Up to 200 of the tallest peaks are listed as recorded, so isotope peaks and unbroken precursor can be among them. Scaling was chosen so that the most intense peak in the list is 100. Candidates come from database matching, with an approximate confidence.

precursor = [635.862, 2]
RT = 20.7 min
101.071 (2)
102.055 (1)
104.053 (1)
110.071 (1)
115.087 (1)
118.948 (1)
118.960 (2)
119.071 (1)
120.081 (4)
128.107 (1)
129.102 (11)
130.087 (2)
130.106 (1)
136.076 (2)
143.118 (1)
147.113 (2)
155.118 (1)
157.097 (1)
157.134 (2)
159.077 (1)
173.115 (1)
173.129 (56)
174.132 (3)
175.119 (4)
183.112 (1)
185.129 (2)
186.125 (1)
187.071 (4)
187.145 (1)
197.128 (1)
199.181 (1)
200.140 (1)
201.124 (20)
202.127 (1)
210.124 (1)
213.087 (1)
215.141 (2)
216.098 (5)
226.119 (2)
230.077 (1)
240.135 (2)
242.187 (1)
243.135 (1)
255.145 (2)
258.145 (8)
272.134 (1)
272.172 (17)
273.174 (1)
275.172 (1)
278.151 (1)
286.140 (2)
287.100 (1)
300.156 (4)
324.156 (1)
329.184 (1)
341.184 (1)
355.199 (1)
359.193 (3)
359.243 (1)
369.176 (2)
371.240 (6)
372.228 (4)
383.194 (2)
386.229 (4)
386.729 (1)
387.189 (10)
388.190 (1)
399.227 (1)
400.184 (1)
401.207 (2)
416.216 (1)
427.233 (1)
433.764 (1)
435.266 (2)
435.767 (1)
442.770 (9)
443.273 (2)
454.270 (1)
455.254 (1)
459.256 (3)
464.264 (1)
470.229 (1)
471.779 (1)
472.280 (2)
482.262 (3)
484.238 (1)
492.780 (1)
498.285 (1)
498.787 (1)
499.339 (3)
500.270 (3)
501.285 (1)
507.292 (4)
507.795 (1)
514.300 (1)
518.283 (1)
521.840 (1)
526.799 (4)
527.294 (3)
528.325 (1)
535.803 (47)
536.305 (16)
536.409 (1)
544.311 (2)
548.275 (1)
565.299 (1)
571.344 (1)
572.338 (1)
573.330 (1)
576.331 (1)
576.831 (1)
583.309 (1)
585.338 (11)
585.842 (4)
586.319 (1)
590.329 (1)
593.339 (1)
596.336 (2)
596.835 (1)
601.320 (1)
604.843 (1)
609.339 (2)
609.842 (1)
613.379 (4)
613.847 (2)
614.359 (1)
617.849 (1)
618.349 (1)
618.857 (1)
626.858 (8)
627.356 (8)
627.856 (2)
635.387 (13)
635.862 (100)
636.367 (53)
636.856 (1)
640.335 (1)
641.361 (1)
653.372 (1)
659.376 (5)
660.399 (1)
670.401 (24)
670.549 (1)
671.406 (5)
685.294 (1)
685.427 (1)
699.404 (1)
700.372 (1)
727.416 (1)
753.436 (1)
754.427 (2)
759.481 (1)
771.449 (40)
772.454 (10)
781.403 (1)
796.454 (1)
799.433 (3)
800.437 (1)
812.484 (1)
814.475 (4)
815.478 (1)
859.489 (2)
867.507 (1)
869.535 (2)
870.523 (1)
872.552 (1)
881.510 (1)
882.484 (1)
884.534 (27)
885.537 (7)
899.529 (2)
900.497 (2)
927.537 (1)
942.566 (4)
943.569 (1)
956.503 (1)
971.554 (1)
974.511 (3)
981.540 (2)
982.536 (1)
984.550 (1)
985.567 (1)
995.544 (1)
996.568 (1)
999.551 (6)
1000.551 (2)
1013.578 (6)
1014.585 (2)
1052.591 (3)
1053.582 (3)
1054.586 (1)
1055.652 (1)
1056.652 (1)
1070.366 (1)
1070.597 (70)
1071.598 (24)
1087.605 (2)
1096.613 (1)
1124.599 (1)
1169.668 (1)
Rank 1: TVGELTGNKVPR, probability 99%
Mods: none | Monoisotopic mass: 1269.7041 Da | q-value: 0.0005 | Taxon: Methanococcus maripaludis
Peak labels:
102.055: E immonium
129.102: internal VG-28
130.106: internal VG-28 isotope
157.097: internal VG
159.077: internal TG
173.129: a2
174.132: a2 isotope
175.119: y1
183.112: b2-18
187.071: internal GE
187.145: internal LT-28
197.128: internal VP
201.124: b2
202.127: b2 isotope
215.141: internal LT
240.135: b3-18
243.135: internal EL
255.145: y2-17
258.145: b3
272.172: y2
273.174: y2 isotope
286.140: internal VGE
300.156: internal GEL
359.193: a4
369.176: b4-18
371.240: y3
386.229: y7^2+
386.729: y7^2+ isotope
387.189: b4
388.190: b4 isotope
399.227: internal VGEL
401.207: internal GELT
433.764: y8-18^2+
442.770: y8^2+
443.273: y8^2+ isotope
472.280: a5
482.262: b5-18
498.285: y9-18^2+
498.787: y9-18^2+ isotope
499.339: y4
500.270: b5
507.292: y9^2+
507.795: y9^2+ isotope
526.799: y10-18^2+
527.294: y10-17^2+
535.803: y10^2+
536.305: y10^2+ isotope
573.330: a6
576.331: y11-18^2+
583.309: b6-18
585.338: y11^2+
585.842: y11^2+ isotope
601.320: b6
613.379: y5
626.858: p-18^2+
627.356: p-18^2+ isotope
627.856: p-18^2+ 2nd isotope
635.862: p^2+
636.367: p^2+ isotope
640.335: b7-18
653.372: y6-17
670.401: y6
671.406: y6 isotope
753.436: y7-18
754.427: y7-17
771.449: y7
772.454: y7 isotope
867.507: y8-17
884.534: y8
885.537: y8 isotope
971.554: a10
981.540: b10-18
982.536: b10-18 isotope
999.551: b10
1000.551: b10 isotope
1013.578: y9
1014.585: y9 isotope
1052.591: y10-18
1070.597: y10
1071.598: y10 isotope
1169.668: y11

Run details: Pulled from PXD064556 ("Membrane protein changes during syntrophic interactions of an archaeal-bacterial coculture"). Species in the dataset: Nitratidesulfovibrio vulgaris str. Hildenborough and Methanococcus maripaludis S2. Experimental condition: treatment: monoculture; material: whole cells; medium: CCMA medium, anaerobic, 37 °C; time: stationary phase. Digestion protease: trypsin. The instrument in this experiment was Orbitrap Exploris 480; ions were fragmented by HCD.